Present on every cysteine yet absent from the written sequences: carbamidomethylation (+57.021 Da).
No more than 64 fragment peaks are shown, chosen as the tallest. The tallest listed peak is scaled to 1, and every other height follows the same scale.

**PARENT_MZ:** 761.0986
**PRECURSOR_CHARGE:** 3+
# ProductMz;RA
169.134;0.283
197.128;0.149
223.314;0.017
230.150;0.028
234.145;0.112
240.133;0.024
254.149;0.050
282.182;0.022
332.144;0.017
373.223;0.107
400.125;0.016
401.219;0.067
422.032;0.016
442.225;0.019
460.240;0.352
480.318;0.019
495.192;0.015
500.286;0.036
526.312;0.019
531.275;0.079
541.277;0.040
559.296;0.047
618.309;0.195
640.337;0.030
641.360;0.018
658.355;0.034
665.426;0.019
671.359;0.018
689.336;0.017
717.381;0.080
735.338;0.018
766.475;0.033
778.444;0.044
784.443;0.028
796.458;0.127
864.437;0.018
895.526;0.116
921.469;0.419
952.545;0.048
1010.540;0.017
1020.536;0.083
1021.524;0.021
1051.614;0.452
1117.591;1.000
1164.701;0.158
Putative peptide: EGVTKPALVVGIPVGFVSAPESK [near certain, 98%]
Mods: none
Monoisotopic mass: 2280.2729 Da
Precursor error: +0.5 ppm
Explained intensity: 87%
Source protein: Putative cobalamin (Vitamin B12) biosynthesis CbiX protein (Modular protein) (NVIE_004370, A0A060HN29)
Position in protein: 415-437
Order not shown by the fragments: E1-L8, V10-G11, G15-F16, P20-E21, S22-K23
Annotation:
  169.13 internal PV-CO
  197.13 internal PV
  230.15 internal TK
  234.15 y2+
  254.15 internal PVG
  282.18 internal PAL
  401.22 internal PVGF
  442.23 y4-H2O+
  460.24 y4+
  480.32 internal PALVV
  500.29 internal PVGFV
  526.31 b11++
  531.28 y5+
  559.30 y11++
  618.31 y6+
  717.38 y7+
  778.44 b8-H2O+
  796.46 b8+
  895.53 b9+
  921.47 y9+
  1020.54 y10+
  1051.61 b11+
  1117.59 y11+
  1164.70 b12+

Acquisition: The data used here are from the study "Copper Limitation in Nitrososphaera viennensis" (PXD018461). The sample comes from Nitrososphaera viennensis EN76. Recorded for this sample: strain: EN76; material: cells; treatment: copper limitation (TETA chelator); time: 13 days; extract: TRIzol protein extract. Cleavage enzyme: trypsin. Mass spectrometer: Q Exactive Plus. These are deconvoluted peaks, so an ion of higher charge, the precursor included, can appear at its 1+ m/z.